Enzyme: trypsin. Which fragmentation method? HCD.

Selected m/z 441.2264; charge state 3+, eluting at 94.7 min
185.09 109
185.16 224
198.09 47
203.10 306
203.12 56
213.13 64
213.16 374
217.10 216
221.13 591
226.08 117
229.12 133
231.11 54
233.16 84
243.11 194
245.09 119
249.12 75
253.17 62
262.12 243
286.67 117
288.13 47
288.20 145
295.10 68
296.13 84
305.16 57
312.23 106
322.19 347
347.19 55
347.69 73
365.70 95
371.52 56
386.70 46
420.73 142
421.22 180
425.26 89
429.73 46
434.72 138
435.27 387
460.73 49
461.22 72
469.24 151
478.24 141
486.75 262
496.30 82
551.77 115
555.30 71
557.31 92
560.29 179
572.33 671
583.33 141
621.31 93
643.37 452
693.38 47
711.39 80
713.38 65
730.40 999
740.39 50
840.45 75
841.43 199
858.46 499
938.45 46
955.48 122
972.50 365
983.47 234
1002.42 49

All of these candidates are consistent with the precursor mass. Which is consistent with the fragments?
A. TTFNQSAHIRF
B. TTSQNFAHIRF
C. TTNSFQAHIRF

A
b and y ions that find a matching peak: 13 for A, 7 for B and 7 for C.

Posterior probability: 99%
Peak assignments:
185.09	b2-H2O+
203.10	b2+
221.13	internal TF-CO
231.11	internal TF-H2O
243.11	internal NQ
249.12	internal TF
262.12	internal FN
286.67	y4++
296.13	internal SAH
305.16	y2-NH3+
322.19	y2+
365.70	y6++
420.73	y7-H2O++
421.22	y7-NH3++
429.73	y7++
435.27	y3+
478.24	y8-NH3++
486.75	y8++
551.77	y9-NH3++
555.30	y4-NH3+
560.29	y9++
572.33	y4+
643.37	y5+
713.38	y6-NH3+
730.40	y6+
840.45	y7-H2O+
841.43	y7-NH3+
858.46	y7+
955.48	y8-NH3+
972.50	y8+